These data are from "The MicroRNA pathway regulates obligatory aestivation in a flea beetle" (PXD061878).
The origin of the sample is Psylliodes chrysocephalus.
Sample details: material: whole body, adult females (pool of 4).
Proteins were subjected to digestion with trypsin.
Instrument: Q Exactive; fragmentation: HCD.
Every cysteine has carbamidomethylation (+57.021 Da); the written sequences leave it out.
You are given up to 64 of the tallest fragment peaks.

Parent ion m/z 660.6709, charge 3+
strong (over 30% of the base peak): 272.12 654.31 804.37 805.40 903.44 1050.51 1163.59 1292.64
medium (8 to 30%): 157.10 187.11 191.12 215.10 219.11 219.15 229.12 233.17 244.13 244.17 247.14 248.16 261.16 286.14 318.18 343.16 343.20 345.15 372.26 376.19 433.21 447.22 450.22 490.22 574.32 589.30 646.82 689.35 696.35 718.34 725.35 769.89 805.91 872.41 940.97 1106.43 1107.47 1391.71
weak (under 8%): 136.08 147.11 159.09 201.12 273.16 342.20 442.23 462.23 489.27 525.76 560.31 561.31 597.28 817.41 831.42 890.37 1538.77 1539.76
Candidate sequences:
1) VGDVAFVELFVDDSDKPK - 0.99
PTMs: none | Formula: C90H138N20O30 | Error: +1.1 ppm | Explained intensity: 76% | Neutral mass: 1978.991 Da | Residues whose order the peaks leave open: V4-A5, S14-D15
Peak annotations:
147.11	y_1
157.10	b_2
187.11	internal DV-CO
191.12	internal AF-CO
201.12	internal VE-CO
215.10	internal DV
219.11	internal AF
219.15	internal FV-CO
229.12	internal VE
233.17	internal LF-CO
244.13	a_3
244.17	y_2
247.14	internal FV
261.16	internal LF
272.12	b_3
286.14	internal DVA
318.18	internal VAF
342.20	internal VEL
343.16	internal GDVA
372.26	y_3
376.19	internal FVE
433.21	internal DVAF
442.23	b_5
447.22	internal AFVE
489.27	internal FVEL
525.76	y_9++
561.31	a_6
574.32	y_5
589.30	b_6
646.82	y_11++
689.35	y_6
696.35	y_12++
769.89	y_13++
804.37	y_7
817.41	b_8
903.44	y_8
940.97	y_17++
1050.51	y_9
1163.59	y_10
1292.64	y_11
1391.71	y_12
1538.77	y_13